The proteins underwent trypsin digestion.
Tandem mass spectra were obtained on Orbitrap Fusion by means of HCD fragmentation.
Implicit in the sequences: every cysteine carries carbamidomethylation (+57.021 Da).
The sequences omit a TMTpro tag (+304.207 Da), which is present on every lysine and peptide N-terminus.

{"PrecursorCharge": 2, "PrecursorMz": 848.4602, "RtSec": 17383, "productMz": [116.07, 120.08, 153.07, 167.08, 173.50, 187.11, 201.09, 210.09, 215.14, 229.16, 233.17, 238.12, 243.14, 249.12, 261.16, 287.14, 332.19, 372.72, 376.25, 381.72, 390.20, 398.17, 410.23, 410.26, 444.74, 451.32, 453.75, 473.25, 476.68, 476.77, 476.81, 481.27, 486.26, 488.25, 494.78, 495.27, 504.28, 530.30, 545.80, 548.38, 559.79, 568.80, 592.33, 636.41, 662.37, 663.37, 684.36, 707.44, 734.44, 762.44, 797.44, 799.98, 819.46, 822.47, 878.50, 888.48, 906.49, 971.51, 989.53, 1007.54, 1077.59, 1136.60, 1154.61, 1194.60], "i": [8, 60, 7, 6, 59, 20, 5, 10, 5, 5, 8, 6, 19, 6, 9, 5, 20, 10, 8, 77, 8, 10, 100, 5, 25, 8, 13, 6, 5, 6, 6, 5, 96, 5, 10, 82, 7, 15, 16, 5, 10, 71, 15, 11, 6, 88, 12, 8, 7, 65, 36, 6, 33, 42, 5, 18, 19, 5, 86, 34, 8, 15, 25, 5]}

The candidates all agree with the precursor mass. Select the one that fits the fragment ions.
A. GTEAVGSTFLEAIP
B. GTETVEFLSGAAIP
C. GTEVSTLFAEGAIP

Selected: A, GTEAVGSTFLEAIP. b and y ions matched: 9 for A, 3 for B and 4 for C.

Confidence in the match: very high, 99%
Peak assignments:
y(1)	116.07
immonium F	120.08
y(2)	229.16
int FLE	390.20
b(3)	592.33
b(4)	663.37
a(5)	734.44
b(5)	762.44
b(6)	819.46
a(7)	878.50
b(7)-H2O	888.48
b(7)	906.49
b(8)-H2O	989.53
b(8)	1007.54
b(9)-H2O	1136.60
b(9)	1154.61